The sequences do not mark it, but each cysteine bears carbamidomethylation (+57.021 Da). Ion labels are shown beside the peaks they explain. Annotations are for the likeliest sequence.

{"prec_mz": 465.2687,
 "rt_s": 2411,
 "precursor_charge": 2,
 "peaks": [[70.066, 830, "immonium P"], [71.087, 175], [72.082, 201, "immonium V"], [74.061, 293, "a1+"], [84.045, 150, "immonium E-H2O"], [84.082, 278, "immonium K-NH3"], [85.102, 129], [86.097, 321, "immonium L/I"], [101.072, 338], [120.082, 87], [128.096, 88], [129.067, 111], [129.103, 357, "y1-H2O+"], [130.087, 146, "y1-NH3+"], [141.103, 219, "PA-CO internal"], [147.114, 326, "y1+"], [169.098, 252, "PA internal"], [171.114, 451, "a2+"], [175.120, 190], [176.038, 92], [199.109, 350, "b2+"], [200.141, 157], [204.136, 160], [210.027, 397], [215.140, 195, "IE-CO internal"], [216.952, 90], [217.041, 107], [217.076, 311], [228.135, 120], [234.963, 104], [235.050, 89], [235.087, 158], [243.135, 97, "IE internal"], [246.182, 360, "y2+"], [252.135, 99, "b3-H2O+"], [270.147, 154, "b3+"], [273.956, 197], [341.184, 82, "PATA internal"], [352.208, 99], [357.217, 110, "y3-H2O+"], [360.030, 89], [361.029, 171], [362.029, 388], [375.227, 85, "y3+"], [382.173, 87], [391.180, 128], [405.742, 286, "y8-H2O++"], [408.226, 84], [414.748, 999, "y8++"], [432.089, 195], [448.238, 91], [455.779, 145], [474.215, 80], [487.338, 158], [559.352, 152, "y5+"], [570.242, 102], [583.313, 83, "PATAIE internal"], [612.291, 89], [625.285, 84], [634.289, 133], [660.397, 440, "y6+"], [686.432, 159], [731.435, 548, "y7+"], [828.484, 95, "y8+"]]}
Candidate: TPATAIEVK
Est. probability: 0.99
Alternatives: none close
Elemental formula: C41H72N10O14; Monoisotopic mass: 928.5229 Da; Explained intensity: 60%

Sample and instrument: The digest was prepared with trypsin. Note that the instrument was Q Exactive.